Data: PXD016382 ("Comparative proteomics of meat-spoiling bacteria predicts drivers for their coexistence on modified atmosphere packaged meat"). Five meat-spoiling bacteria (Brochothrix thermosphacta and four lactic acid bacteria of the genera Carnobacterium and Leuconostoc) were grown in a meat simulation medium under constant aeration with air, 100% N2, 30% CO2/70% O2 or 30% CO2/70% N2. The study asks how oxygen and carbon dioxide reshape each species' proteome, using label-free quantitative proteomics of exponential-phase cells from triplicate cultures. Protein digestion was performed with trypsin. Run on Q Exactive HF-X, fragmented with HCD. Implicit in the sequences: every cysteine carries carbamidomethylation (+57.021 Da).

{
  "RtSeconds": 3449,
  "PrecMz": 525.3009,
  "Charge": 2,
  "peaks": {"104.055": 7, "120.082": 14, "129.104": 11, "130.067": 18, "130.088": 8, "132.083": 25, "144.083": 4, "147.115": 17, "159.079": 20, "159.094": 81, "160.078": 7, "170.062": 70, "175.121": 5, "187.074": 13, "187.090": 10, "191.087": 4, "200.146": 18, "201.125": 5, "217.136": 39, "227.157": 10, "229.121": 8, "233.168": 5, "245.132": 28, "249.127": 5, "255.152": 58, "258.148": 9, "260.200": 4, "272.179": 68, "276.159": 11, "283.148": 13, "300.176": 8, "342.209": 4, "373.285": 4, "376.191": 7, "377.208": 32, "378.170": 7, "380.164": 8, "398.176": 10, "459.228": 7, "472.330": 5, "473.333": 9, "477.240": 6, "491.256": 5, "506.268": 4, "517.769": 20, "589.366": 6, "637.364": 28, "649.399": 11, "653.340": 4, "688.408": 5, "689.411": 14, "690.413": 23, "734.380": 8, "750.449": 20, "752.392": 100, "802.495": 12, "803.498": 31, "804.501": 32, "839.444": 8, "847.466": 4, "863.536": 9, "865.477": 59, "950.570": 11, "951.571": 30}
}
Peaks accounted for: 120.08 [immonium F], 129.10 [y1-H2O], 130.09 [y1-NH3], 147.12 [y1], 159.08 [a2], 187.07 [b2], 260.20 [y2], 373.29 [y3], 649.40 [y5], 750.45 [y6], 863.54 [y7]
Proposed peptides: {"DALTFELLK": "90%"}
Modifications: none; Formula: C49H80N10O15; Error: +6.5 ppm; Explained intensity: 12%; Bonds covered: 6 of 8; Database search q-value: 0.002; Protein match: DNA repair protein RecN (recN, A0AAW9JNX6); Protein's organism: Carnobacterium maltaromaticum; Neutral mass: 1048.587 Da
Likely interfering peptide: WLDLFTEK, charge 2, m/z 526.28; its peaks: 276.16 [y2], 300.18 [b2], 377.21 [y3], 637.36 [y5], 752.39 [y6], 865.48 [y7]